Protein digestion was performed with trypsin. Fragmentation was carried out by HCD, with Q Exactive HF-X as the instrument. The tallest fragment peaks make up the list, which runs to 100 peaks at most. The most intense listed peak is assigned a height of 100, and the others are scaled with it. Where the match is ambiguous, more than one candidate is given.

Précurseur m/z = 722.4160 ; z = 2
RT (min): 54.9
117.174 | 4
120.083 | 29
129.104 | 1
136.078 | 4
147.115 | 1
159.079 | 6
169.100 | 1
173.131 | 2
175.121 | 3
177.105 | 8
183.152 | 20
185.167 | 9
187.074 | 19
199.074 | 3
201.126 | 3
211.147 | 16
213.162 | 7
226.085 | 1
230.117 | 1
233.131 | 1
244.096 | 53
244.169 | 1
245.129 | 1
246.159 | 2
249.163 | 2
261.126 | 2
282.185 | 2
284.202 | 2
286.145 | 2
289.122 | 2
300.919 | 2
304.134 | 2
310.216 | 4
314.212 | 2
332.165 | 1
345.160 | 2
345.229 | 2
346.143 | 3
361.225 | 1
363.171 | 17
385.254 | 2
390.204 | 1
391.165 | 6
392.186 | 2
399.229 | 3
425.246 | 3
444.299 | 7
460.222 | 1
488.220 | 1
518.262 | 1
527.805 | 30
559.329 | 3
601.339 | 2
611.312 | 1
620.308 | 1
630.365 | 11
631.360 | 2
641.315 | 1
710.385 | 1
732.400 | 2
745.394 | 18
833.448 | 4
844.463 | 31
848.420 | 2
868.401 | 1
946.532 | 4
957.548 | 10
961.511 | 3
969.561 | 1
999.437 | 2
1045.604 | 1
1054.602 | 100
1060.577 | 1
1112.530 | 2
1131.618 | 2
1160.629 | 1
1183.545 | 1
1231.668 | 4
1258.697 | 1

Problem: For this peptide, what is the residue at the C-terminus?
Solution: It is lysine (K).

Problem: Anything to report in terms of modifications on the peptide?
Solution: None to report.

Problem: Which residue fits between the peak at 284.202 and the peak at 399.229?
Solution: A difference of 115.027 is observed; it matches aspartate (D), residue mass 115.027.

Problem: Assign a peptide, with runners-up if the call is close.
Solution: LVADVLTTLQADGK (confident)

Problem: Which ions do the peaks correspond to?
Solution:
* 129.104 = y1-H2O
* 147.115 = y1
* 185.167 = a2
* 213.162 = b2
* 284.202 = b3
* 286.145 = internal VAD
* 314.212 = internal VLT
* 390.204 = y4
* 399.229 = b4
* 518.262 = y5
* 732.400 = y7
* 833.448 = y8
* 946.532 = y9
* 1045.604 = y10
* 1160.629 = y11
* 1231.668 = y12
Likely co-fragmented peptide: DAGFPIVDADVVAR (2+, m/z 722.88): y1 175.121, b2 187.074, b3 244.096, y2 246.159, y3 345.229, b4 391.165, y4 444.299, b5 488.220, y5 559.329, y6 630.365, y7 745.394, y8 844.463, y9 957.548, y10 1054.602, y12 1258.697